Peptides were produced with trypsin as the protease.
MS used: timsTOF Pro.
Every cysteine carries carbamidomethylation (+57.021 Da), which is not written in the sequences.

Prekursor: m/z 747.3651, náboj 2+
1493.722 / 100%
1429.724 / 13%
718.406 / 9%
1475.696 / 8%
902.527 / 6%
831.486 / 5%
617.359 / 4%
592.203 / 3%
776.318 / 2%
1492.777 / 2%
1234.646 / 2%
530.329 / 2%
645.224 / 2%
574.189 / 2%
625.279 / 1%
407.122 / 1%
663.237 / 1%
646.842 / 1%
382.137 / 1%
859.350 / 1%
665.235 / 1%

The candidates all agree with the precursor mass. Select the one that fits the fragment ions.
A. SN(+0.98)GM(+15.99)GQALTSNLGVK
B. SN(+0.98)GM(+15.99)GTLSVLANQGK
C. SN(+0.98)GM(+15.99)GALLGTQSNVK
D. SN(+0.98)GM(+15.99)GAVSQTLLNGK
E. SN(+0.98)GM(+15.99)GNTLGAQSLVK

Option A.

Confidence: 95%
Explained peaks: 407.122: b4, 530.329: y5, 574.189: b6-H2O, 592.203: b6, 617.359: y6, 645.224: b7-H2O, 663.237: b7, 718.406: y7, 776.318: b8, 831.486: y8, 859.350: b9-H2O, 902.527: y9, 1234.646: y12, 1493.722: precursor